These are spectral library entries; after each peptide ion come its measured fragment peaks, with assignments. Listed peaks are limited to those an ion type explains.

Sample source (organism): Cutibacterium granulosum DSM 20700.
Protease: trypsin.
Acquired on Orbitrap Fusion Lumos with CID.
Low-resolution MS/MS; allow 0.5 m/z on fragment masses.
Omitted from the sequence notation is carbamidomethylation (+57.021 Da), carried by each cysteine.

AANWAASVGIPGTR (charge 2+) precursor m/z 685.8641
430.26 100 y4
431.28 27 y4 isotope
497.33 2 b5-17
514.31 4 b5
543.36 17 y5
544.39 6 y5 isotope
568.26 4 b6-17
569.26 2 b6-17 isotope
585.32 4 b6
600.40 38 y6
601.37 15 y6 isotope
672.43 2 b7
677.15 18 precursor-18^2
699.45 5 y7
753.34 12 b8-18
754.37 13 b8-17
755.35 4 b8-17 isotope
771.40 10 b8
772.38 3 b8 isotope
786.55 7 y8
787.54 4 y8 isotope
810.46 3 b9-18
828.46 12 b9
829.45 7 b9 isotope
857.55 7 y9
923.53 9 b10-18
924.52 11 b10-17
925.50 6 b10-17 isotope
928.59 4 y10
941.53 42 b10
942.57 27 b10 isotope
Reliability: secure, 99%

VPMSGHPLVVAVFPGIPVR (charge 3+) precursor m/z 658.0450
319.71 14 y6^2
371.29 17 y3
393.23 8 y7^2
484.41 2 y4
509.58 4 b10^2
541.30 14 y5
545.06 26 b11^2
594.54 39 b12^2
638.44 100 y6
639.40 31 y6 isotope
667.96 17 b13^2
785.46 29 y7
786.55 14 y7 isotope
801.73 7 b16^2
819.50 4 b8
884.62 7 y8
885.63 4 y8 isotope
899.60 2 b18^2
918.55 5 b9
919.62 2 b9 isotope
1017.58 2 b10
1088.64 11 b11
1089.64 3 b11 isotope
1187.72 9 b12
1188.63 4 b12 isotope
1334.90 5 b13
1336.09 4 b13 isotope
Reliability: secure, 99%

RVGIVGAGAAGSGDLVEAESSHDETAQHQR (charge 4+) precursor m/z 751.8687
391.25 23 b9^2
426.46 32 b4
455.32 11 b11^2
582.38 13 b6
641.63 21 b15^2
653.47 27 b7
654.40 12 b7 isotope
710.52 68 b8
711.45 37 b8 isotope
781.53 71 b9
852.63 27 b10
853.50 13 b10 isotope
862.66 35 y15^2
919.25 13 y16^2
976.71 11 y17^2
1005.22 44 y18^2
1048.85 16 y19^2
1059.64 16 b23-18^2
1077.41 100 y20^2
1112.74 20 y21^2
Reliability: secure, 99%

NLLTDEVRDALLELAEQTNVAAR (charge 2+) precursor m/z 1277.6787
530.36 7 y5
742.39 7 y7-17
759.41 36 y7
760.34 9 y7 isotope
888.49 12 y8
935.27 59 y17^2
941.62 8 b8
942.52 9 y9-17
959.56 37 y9
960.57 11 y9 isotope
999.86 100 y18^2
1039.65 28 b9-17
1056.62 79 b9
1057.58 22 b9 isotope
1072.67 57 y10
1073.67 14 y10 isotope
1110.78 12 b10-17 or b20-18^2
1127.71 8 b10
1183.58 6 y11-18
1201.72 21 y11
1202.66 7 y11 isotope
1240.76 15 b11
1314.84 19 y12
1315.78 7 y12 isotope
1353.87 12 b12
1355.03 12 b12 isotope
1427.97 19 y13
1428.97 7 y13 isotope
1454.86 6 a13
1465.92 13 b13-17
1482.93 35 b13
1483.87 22 b13 isotope
1498.94 96 y14
1499.94 48 y14 isotope
1578.94 11 b14-17
1595.96 18 b14
1613.99 28 y15
1614.93 10 y15 isotope
1666.98 10 b15
1668.09 7 b15 isotope
1779.02 10 b16-17
1796.07 37 b16
1797.06 20 b16 isotope
Reliability: secure, 99%

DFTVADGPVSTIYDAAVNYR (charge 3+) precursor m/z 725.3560
338.20 32 y2
364.23 19 b3
445.21 70 b4-18
452.23 84 y3
453.33 26 y3 isotope
463.25 25 b4
516.28 18 b5-18
551.33 89 y4
552.39 19 y4 isotope
584.35 24 y10-18^2
622.42 59 y5
649.37 24 b6
693.40 53 y6
694.49 19 y6 isotope
706.34 24 b7
763.56 42 y14^2
808.52 49 y7
809.45 32 y7 isotope
812.66 55 b16^2
856.68 58 y16^2
902.41 25 b9
906.15 56 y17^2
971.51 100 y8
972.53 38 y8 isotope
1090.58 21 b11
Reliability: secure, 99%